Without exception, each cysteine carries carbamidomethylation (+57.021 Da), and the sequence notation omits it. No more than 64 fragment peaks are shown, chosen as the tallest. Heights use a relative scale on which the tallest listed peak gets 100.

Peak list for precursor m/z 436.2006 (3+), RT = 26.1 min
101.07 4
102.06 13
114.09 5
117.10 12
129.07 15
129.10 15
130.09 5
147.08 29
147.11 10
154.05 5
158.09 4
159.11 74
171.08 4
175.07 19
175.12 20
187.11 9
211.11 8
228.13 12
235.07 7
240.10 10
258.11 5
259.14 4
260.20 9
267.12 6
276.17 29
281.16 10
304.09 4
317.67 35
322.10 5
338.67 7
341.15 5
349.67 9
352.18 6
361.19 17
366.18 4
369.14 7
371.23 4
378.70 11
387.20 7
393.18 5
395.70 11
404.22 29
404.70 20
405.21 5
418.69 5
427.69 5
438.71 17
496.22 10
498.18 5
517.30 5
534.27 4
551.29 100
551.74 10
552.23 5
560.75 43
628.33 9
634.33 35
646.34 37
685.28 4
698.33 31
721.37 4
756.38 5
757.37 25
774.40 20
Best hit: SVEDAEDRETR
Confidence: near certain, 99%
Lower-ranked matches: n/a
Chemical formula: C50H83N17O24
Calculated monoisotopic mass: 1305.5797 Da
Mass error: +0.2 ppm
Explained intensity: 29%
Backbone bonds with an ion: 8 of 10
From protein: Signal peptide peptidase-like 2A (Sppl2a, Q9JJF9)
Location: 203-213
Observed mass: 1305.580 Da
Residues the ladder does not order: S1-V2, A5-E6
Fragment assignments:
101.07 4 ?
102.06 13 Imm-E
114.09 5 ?
117.10 12 ?
129.07 15 ?
129.10 15 ?
130.09 5 ?
147.08 29 ?
147.11 10 ?
154.05 5 ?
158.09 4 y1-NH3
159.11 74 a2
171.08 4 ?
175.07 19 ?
175.12 20 y1
187.11 9 b2
211.11 8 ?
228.13 12 ?
235.07 7 ?
240.10 10 ?
258.11 5 ?
259.14 4 y2-NH3
260.20 9 ?
267.12 6 ?
276.17 29 y2
281.16 10 y4²⁺
304.09 4 ?
317.67 35 ?
322.10 5 ?
338.67 7 y5²⁺
341.15 5 ?
349.67 9 ?
352.18 6 ?
361.19 17 ?
366.18 4 ?
369.14 7 ?
371.23 4 ?
378.70 11 ?
387.20 7 y3-H2O
393.18 5 ?
395.70 11 ?
404.22 29 ?
404.70 20 ?
405.21 5 y3
418.69 5 ?
427.69 5 ?
438.71 17 y7²⁺
496.22 10 y8²⁺
498.18 5 ?
517.30 5 ?
534.27 4 ?
551.29 100 ?
551.74 10 y9-H2O²⁺
552.23 5 y9-NH3²⁺
560.75 43 y9²⁺
628.33 9 ?
634.33 35 ?
646.34 37 ?
685.28 4 ?
698.33 31 ?
721.37 4 ?
756.38 5 ?
757.37 25 ?
774.40 20 ?

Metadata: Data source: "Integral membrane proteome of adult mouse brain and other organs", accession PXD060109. Species of origin: Mus musculus. Conditions of this sample: genotype: wild type; material: spleen; extract: integral membrane fraction (carbonate-extracted); time: adult. The enzyme used for digestion was trypsin.